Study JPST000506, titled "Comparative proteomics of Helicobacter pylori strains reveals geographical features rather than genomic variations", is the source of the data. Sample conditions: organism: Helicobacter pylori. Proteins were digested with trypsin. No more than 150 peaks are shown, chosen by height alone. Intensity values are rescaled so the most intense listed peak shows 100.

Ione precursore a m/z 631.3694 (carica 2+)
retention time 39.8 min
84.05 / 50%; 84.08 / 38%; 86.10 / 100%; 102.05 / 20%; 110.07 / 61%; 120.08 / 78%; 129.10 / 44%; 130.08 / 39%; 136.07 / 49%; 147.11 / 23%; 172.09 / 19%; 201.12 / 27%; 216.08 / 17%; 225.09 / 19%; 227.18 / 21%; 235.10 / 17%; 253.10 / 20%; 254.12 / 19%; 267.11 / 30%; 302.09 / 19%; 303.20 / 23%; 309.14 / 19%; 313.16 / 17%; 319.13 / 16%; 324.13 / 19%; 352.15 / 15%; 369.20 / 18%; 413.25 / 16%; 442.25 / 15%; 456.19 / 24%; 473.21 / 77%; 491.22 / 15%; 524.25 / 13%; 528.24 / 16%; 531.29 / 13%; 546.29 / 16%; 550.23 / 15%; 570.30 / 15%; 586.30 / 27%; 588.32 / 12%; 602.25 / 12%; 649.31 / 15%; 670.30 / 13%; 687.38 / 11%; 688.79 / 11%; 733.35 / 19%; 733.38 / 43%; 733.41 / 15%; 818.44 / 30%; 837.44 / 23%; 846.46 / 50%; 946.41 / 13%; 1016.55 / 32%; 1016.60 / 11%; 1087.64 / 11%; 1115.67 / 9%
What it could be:
* NRSDLFLIGVK, firm
Mass error: +4.1 ppm; Explained intensity: 40%; Bond coverage: 7 of 10; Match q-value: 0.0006; Observed mass: 1260.724 Da; Order not fixed by the main ion series: N1-D4
Peak assignments: L/I immonium (86.10), F immonium (120.08), y1-H2O (129.10), y1-NH3 (130.08), y1 (147.11), b2-NH3 (254.12), y3 (303.20), b4-NH3 (456.19), b4 (473.21), b5 (586.30), b6 (733.38), b7 (846.46), b9 (1016.55)